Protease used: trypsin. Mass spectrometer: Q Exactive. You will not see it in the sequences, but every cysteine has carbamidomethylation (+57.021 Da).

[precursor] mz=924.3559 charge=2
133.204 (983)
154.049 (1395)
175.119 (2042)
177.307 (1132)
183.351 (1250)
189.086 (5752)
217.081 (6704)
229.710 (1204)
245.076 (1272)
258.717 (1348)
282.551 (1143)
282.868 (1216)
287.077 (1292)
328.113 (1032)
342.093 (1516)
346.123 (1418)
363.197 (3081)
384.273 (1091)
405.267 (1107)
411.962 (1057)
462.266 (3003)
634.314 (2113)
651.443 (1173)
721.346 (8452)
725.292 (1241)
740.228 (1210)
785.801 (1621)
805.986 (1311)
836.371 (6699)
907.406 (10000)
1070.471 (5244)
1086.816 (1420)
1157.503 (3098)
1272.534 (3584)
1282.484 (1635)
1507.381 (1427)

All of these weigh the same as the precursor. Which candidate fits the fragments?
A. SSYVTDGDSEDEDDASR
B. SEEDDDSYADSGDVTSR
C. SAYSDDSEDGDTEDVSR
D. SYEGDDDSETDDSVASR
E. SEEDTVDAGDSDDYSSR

Candidate B. Matches (b and y ions) = 1 for A, 12 for B, 1 for C, 2 for D and 3 for E.

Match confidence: very high
Ions assigned: 175.119 -> y1; 363.197 -> y3; 462.266 -> y4; 634.314 -> y6; 721.346 -> y7; 836.371 -> y8; 907.406 -> y9; 1070.471 -> y10; 1157.503 -> y11; 1272.534 -> y12; 217.081 -> b2; 346.123 -> b3; 328.113 -> b3-H2O; 189.086 -> a2; 245.076 -> int. ED